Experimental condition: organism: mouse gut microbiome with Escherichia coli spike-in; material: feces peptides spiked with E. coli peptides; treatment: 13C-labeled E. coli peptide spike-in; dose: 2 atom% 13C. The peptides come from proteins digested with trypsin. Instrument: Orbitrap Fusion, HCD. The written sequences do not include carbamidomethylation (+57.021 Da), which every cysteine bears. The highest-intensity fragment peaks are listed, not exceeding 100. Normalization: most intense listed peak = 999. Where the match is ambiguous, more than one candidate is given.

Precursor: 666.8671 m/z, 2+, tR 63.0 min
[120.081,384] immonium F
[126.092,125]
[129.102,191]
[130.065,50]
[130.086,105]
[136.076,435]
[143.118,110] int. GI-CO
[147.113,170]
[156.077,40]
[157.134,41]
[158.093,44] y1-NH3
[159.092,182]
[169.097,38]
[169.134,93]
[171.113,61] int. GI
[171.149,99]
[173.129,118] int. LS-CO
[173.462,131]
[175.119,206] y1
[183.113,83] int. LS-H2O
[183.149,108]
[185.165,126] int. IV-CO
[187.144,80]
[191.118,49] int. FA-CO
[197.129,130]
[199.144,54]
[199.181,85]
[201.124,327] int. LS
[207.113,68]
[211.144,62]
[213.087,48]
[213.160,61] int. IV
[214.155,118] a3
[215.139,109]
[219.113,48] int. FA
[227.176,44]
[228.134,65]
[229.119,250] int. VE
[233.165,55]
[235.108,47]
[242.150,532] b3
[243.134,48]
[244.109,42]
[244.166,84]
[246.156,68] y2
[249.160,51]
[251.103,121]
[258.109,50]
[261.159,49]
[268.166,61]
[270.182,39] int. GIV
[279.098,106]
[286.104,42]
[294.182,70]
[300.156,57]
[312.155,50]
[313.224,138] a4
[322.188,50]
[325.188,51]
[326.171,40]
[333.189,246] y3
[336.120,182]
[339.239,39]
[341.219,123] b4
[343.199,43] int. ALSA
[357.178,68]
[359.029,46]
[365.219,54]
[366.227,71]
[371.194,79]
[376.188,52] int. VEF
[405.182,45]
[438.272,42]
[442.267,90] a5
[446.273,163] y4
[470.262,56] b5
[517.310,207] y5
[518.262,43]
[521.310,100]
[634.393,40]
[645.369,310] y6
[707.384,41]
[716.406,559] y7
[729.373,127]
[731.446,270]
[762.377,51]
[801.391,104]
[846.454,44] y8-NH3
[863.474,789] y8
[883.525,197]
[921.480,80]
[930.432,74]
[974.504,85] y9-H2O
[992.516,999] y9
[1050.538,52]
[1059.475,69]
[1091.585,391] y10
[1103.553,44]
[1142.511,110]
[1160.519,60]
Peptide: AGIVEFAQALSAR (0.99)
Mass error: -0.1 ppm | Backbone bonds with an ion: 10 of 12 | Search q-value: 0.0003 | Observed mass: 1331.720 Da | Order taken from the database: A1-I3